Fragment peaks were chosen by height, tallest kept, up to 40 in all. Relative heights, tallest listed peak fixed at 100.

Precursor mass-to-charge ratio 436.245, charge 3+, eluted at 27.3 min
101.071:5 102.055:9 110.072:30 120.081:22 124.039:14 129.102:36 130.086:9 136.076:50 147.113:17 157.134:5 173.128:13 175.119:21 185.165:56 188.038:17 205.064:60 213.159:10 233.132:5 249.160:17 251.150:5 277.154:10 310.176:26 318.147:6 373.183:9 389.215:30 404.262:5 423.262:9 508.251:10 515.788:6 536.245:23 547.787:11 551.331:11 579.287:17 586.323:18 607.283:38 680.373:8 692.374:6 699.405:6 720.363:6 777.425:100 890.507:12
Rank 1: LVGM(+15.99)IPEFTKR
Confidence: confident, 99%
Other possibilities: none found
Elemental formula: C59H99N15O16S
Bonds covered: 7 of 10
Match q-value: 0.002
Cleavage: one end was not made by the enzyme
Peak labels: 777.425 = y6; 185.165 = a2; 389.215 = y6^2; 120.081 = imm(F); 175.119 = y1; 890.507 = y7; 551.331 = y4; 547.787 = y9^2; 213.159 = b2; 102.055 = imm(E); 680.373 = y5; 318.147 = internal-GM(+15.99)I; 515.788 = y9-CH4SO^2; 404.262 = y3

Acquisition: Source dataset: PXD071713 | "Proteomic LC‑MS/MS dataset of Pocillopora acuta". Sampled organism(s): Pocillopora acuta. Recorded for this sample: material: whole larvae (pool of 10); time: planula larva. Enzymatic digestion was performed using trypsin. Fragment spectra were generated by HCD and measured on Q Exactive HF.